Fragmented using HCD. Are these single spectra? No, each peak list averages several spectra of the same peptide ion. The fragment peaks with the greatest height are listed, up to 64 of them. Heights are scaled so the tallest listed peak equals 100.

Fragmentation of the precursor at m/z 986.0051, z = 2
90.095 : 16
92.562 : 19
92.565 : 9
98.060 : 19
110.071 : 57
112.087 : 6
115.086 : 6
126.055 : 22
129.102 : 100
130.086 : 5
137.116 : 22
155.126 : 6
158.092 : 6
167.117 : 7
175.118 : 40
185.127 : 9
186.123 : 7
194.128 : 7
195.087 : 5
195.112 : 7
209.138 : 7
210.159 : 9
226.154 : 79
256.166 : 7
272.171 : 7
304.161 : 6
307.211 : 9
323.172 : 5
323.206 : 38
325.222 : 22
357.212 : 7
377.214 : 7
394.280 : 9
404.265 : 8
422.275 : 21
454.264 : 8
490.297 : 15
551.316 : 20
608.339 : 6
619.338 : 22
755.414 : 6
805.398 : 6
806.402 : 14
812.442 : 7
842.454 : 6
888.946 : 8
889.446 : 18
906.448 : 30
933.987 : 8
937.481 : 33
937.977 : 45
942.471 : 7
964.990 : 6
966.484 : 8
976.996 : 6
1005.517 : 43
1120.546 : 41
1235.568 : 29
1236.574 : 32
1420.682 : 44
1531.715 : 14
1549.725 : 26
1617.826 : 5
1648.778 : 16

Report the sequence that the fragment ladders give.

Precursor m/z = 986.0051, charge = 2+, neutral mass = 1969.996 Da.

y series, C-terminal residue first, counted from water plus a proton (19.018):
y1 175.118: +156.100 = R
y3 377.214: +202.096 = maybe A + M, or C + V, or T + T; order not shown
y4 490.297: +113.083 = L/I
y5 619.338: +129.041 = E
y 805.398: +186.060 = maybe W, or A + D, or E + G; order not shown
y 906.448: +101.050 = T
y 1005.517: +99.069 = V
y 1120.546: +115.029 = D
y 1235.568: +115.022 = D
y 1420.682: +185.114 = maybe G + K; order not shown
y 1549.725: +129.043 = E
y 1648.778: +99.053 = V
Going from the last y ion to the whole peptide (MH+): 322.22 = a stretch of undetermined residues

b series | from N-terminus | start H+ (1.007):
b2 195.112: +194.105 = tentatively P + P
b3 323.206: +128.094 = K
b4 422.275: +99.069 = V
b5 551.316: +129.041 = E
b6 608.339: +57.023 = G
b 966.484: +358.145 = a stretch of undetermined residues

b 608.339 plus y 1235.568 differs from the neutral mass plus two protons by 128.10 = K

What the steps support is <194.105>KVEGKDDVT<186.060>EL<202.096>R; they leave the rest open. Leu and Ile weigh the same, so both are written L.

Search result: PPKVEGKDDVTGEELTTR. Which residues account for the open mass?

194.105: PP, 194.106 by calculation
186.060: GE, 186.064 by calculation
202.096: TT, 202.095 by calculation
The whole peptide comes to 1969.996 Da, against 1969.996 measured.

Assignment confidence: firm
Assigned peaks: 175.118: y1; 377.214: y3; 490.297: y4; 619.338: y5; 805.398: y7; 906.448: y8; 1005.517: y9; 1120.546: y10; 1235.568: y11; 1420.682: y13; 1549.725: y14; 1648.778: y15; 888.946: y16^2+; 937.481: y17^2+; 195.112: b2; 323.206: b3; 422.275: b4; 551.316: b5; 608.339: b6; 966.484: b9; 158.092: y1-NH3; 1531.715: y14-H2O; 404.265: b4-H2O; 167.117: a2; 394.280: a4; 976.996: precursor-H2O^2+; 186.123: int(GK); 226.154: int(PK); 325.222: int(PKV); 357.212: int(KVE); 454.264: int(PKVE); 112.087: imm(R-NH3); 937.977: y17^2+ isotope; 1236.574: y11 isotope